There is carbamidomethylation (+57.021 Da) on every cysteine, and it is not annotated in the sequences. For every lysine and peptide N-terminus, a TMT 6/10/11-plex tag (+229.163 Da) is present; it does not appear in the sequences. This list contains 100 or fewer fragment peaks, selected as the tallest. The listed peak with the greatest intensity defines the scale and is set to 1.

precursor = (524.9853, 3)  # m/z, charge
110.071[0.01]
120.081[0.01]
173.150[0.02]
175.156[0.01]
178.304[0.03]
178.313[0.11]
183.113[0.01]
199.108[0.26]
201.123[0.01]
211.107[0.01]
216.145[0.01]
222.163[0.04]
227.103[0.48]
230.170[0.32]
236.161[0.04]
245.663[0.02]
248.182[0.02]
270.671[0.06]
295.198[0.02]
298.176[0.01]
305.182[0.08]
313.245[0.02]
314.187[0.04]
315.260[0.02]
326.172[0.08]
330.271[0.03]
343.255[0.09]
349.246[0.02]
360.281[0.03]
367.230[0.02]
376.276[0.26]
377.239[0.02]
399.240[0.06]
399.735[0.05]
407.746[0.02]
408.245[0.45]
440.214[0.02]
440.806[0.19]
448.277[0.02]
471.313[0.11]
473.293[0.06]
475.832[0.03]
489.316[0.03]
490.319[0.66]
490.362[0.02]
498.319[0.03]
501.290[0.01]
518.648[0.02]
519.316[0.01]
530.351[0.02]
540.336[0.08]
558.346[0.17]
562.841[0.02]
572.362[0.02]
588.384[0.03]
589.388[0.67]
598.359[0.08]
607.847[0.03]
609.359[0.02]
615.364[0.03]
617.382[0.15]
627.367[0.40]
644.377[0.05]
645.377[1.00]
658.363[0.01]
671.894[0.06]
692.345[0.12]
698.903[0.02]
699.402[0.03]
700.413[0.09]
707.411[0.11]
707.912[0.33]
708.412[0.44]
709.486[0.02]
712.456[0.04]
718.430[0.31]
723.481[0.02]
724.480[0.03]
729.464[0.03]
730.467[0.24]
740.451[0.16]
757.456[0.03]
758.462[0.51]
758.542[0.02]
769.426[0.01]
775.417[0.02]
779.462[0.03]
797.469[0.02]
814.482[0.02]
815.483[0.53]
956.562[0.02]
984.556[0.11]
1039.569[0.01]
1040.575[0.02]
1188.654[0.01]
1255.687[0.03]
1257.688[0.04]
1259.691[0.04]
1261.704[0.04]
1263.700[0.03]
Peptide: LQSSIPEVNK - tentative or LQSSLPEVNK - tentative
Mass alone cannot separate the I and L versions.
Measured neutral mass: 1571.934 Da
Labelled peaks (first sequence):
- y1, 376.28
- y2, 490.32
- y2++, 245.66
- y3, 589.39
- y3++, 295.20
- y4, 718.43
- y5, 815.48
- y5++, 408.25
- b1, 343.26
- b2, 471.31
- b3, 558.35
- b4, 645.38
- b5, 758.46
- b7, 984.56
- y2-NH3, 473.29
- y3-NH3, 572.36
- y4-H2O, 700.41
- y5-H2O, 797.47
- y5-H2O++, 399.24
- y5-NH3++, 399.74
- b3-H2O, 540.34
- b4-H2O, 627.37
- b5-H2O, 740.45
- a1, 315.26
- a3, 530.35
- a4, 617.38
- a5, 730.47
- a7, 956.56
- internal-SI-H2O, 183.11
- internal-PE-CO, 199.11
- internal-SI, 201.12
- internal-PE, 227.10
- internal-SIP, 298.18
- internal-PEV, 326.17
- internal-PEVN, 440.21
- tag ion, 230.17

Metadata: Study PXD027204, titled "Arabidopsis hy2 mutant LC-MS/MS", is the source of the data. Species sampled: Arabidopsis thaliana. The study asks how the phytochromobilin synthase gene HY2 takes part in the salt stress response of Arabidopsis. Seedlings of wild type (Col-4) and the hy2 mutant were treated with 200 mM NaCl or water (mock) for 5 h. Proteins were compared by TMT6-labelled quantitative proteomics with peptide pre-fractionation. The sample: strain: Col-4; material: seedlings; genotype: wild type; medium: half-strength Murashige and Skoog, 1% sucrose, agar; fraction: 5. The peptides come from proteins digested with trypsin. For these measurements the instrument was Orbitrap Fusion Lumos and fragmentation was done by HCD.